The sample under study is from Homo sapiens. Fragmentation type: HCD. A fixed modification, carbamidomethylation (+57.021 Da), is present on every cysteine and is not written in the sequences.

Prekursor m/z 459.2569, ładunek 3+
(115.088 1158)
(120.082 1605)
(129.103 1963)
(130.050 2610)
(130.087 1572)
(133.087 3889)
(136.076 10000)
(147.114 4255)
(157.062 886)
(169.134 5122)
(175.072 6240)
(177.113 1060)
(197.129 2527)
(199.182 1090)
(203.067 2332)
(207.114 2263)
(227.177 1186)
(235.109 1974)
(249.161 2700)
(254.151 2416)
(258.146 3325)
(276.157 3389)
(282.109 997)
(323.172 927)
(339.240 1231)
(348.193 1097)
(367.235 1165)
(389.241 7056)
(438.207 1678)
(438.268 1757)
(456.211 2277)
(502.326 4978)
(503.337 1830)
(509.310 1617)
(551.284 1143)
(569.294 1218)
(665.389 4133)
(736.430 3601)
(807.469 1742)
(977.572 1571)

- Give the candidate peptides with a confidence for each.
  DSPVGLAAYILEK [high]

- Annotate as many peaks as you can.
  y1-H2O	129.103
y1-NH3	130.087
imm. Y	136.076
y1	147.114
int PV-CO	169.134
a2	175.072
int PV	197.129
int IL-CO	199.182
b2	203.067
int AY-CO	207.114
int IL	227.177
int AY	235.109
int PVG	254.151
y2-H2O	258.146
y2	276.157
b3-H2O	282.109
int AYI	348.193
int PVGL	367.235
y3	389.241
b5	456.211
y4	502.326
int PVGLAA	509.310
b6-H2O	551.284
b6	569.294
y5	665.389
y6	736.430
y7	807.469
y9	977.572

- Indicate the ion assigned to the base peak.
  The ion at m/z 136.076 is imm. Y, corresponding to the immonium ion of tyrosine.